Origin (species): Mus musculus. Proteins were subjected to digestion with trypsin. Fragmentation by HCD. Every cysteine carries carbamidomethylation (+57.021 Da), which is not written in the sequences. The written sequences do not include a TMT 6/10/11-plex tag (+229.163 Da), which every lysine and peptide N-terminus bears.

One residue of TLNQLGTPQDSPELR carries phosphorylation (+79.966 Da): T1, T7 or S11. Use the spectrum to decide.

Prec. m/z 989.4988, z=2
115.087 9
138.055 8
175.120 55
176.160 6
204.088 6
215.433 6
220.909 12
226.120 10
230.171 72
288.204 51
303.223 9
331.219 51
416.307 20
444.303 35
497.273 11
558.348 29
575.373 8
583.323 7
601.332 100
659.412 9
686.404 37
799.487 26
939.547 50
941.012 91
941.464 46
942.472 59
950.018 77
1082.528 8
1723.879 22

Fits T7, not S11: y5 at 601.332 and y8 at 941.464. With the modification on T7 there is a fit to b1 at 331.219, b2 at 444.303 and b4 at 686.404; with it on T1 there is not. Site: T7. Peptide: TLNQLGT(ph)PQDSPELR.

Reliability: very high
Marked peaks:
y1: 175.12
y2: 288.20
y5: 601.33
y8: 941.46
b1: 331.22
b2: 444.30
b3: 558.35
b4: 686.40
b5: 799.49
y4-NH3: 497.27
y5-H2O: 583.32
b7-H3PO4: 939.55
a1: 303.22
a2: 416.31
int PQ: 226.12
whole tag: 230.17